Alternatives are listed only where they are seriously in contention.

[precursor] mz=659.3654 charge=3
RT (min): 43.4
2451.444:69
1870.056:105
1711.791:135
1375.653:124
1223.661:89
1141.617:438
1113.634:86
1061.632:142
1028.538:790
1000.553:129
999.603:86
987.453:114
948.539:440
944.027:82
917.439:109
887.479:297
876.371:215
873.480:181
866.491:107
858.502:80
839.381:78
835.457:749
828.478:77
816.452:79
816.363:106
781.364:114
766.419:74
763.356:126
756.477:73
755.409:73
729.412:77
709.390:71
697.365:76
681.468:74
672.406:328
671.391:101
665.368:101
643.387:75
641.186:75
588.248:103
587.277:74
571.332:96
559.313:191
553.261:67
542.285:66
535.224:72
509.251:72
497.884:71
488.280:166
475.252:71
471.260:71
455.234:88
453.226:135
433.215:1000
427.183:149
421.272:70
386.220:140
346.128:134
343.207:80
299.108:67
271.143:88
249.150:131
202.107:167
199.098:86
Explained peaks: [(488.280, "y4"), (559.313, "y5 +A"), (672.406, "y6 +L"), (835.457, "y7 +Y"), (948.539, "y8 +I"), (1061.632, "y9 +L"), (866.491, "y15²⁺"), (346.128, "b3 +DET"), (816.363, "b7"), (1028.538, "b9 +VL"), (1141.617, "b10 +I"), (571.332, "b10²⁺"), (709.390, "b12²⁺ +YL"), (887.479, "b15²⁺ +ARE"), (944.027, "b16²⁺ +L"), (471.260, "y4-NH3"), (542.285, "y5-NH3"), (427.183, "b4-H2O"), (1870.056, "b16-NH3"), (1000.553, "a9"), (1113.634, "a10"), (343.207, "int VSR")]
Assignment: DETVSRQVLIYLARELA
ID confidence: 99%
Monoisotopic mass: 1975.0738 Da
Intensity explained: 49%
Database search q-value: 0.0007
Protein match: Carboxypeptidase D (CPD, O75976)
Protein's organism: Homo sapiens
Measured neutral mass: 1975.074 Da
Order taken from the database: D1-E2, V4-Q7, R14-E15

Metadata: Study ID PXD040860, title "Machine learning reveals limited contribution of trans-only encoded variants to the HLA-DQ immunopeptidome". Species sampled: Homo sapiens. Sample details: run type: fraction series; strain: IHW09013; material: HLA-homozygous B lymphoblastoid cells; medium: RPMI with 15% fetal bovine serum and sodium pyruvate; extract: HLA-DQ-bound peptides (SPVL3 antibody affinity eluate); fraction: RP-HPLC fraction 27. These peptides were analyzed without prior protease digestion. The peptides were measured on TripleTOF 5600.